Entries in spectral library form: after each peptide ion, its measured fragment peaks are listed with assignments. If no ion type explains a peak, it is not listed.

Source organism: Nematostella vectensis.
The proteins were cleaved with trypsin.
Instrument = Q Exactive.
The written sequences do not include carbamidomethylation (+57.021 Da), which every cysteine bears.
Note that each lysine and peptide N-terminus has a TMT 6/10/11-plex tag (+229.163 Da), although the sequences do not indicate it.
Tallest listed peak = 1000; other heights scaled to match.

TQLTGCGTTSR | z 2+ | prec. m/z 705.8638
230.17 1000 = tag ion
175.12 658 = y1
459.28 463 = b2
331.22 449 = b1
839.36 397 = y8
1080.51 378 = y10
572.36 335 = b3
673.41 320 = b4
952.45 292 = y9
738.32 235 = y7
158.09 221 = y1-NH3
947.48 216 = b7
303.22 211 = a1
890.46 208 = b6
245.12 200 = y2-NH3
112.09 187 = immonium R-NH3
1048.53 185 = b8
730.43 161 = b5
544.36 150 = a3
346.17 125 = y3-NH3
862.46 121 = a6
521.27 104 = y5
1149.58 102 = b9
431.28 97 = a2
262.15 97 = y2
1020.53 76 = a8
441.26 72 = b2-H2O
133.04 69 = immonium C(cam)
721.29 65 = y7-NH3
1131.57 65 = b9-H2O
1030.51 60 = b8-H2O
Conf.: 0.99